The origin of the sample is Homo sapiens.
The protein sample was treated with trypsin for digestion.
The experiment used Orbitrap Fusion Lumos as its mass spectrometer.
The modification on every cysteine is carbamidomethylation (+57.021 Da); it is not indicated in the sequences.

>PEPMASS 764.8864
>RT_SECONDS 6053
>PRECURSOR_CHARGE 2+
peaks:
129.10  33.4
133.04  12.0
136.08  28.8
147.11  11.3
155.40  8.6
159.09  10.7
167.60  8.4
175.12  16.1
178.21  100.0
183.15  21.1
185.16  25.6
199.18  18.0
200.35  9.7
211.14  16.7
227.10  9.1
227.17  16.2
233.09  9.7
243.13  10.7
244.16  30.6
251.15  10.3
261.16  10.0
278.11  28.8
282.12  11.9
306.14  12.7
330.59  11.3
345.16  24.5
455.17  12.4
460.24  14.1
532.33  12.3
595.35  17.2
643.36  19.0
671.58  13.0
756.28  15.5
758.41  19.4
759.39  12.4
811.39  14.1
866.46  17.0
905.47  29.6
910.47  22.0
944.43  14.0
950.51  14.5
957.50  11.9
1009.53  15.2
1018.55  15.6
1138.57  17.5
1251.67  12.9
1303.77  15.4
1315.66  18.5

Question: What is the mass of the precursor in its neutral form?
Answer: It is 1527.758 Da, since (m/z − 1.00728) × 2 gives that value.

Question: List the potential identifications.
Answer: YNIEVVCEYIVK
Posterior probability: 99%

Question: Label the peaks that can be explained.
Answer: 147.11 (y_1 +K), 811.39 (y_6), 910.47 (y_7 +V), 1009.53 (y_8 +V), 1138.57 (y_9 +E), 1251.67 (y_10 +I), 278.11 (b_2 +YN), 129.10 (y_1-H2O), 133.04 (imm(C(cam))), 136.08 (imm(Y))

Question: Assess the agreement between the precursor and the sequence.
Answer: We calculate m/z 764.8894, so the error is -4.0 ppm.

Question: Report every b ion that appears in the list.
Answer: b2.

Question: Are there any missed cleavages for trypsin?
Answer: No site was missed.